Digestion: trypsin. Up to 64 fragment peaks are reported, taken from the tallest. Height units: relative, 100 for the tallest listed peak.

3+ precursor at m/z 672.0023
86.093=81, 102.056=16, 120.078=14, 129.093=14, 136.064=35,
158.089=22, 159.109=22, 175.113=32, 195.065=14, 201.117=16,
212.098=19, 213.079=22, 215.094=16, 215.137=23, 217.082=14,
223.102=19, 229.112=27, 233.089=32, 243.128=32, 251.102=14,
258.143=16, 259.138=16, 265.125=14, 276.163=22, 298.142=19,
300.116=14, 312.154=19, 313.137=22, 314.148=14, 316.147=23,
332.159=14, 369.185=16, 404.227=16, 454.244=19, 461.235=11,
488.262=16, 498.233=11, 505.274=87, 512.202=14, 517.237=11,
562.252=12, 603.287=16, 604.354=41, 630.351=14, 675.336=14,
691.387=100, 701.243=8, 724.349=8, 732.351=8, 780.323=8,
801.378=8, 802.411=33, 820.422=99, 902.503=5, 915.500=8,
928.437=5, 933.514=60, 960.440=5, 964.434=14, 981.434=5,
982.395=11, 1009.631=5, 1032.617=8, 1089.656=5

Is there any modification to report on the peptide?
No, none to report.

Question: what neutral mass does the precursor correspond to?
First m/z − 1.00728, then × 3: 2012.985 Da.

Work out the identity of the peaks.
175.113: y1 +R
276.163: y2 +T
404.227: y3 +Q
505.274: y4 +T
604.354: y5 +V
691.387: y6 +S
820.422: y7 +E
933.514: y8 +I
251.102: b2 +YS
982.395: b9
158.089: y1-NH3
259.138: y2-NH3
488.262: y4-NH3
802.411: y7-H2O
915.500: y8-H2O
233.089: b2-H2O
332.159: b3-H2O
562.252: b5-H2O
964.434: b9-H2O
223.102: a2
217.082: ES internal
298.142: SVE-H2O internal
316.147: SVE internal
102.056: imm. E

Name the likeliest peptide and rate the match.
YSVETMVDGVIESVTQTR
Assignment confidence: 99%
Other candidates: none

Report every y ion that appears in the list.
y1, y2, y3, y4, y5, y6, y7 and y8.

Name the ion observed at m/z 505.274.
The ion observed at m/z 505.274 is y4. It represents the last 4 residues (TQTR), charge 1+.

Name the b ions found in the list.
b2 and b9.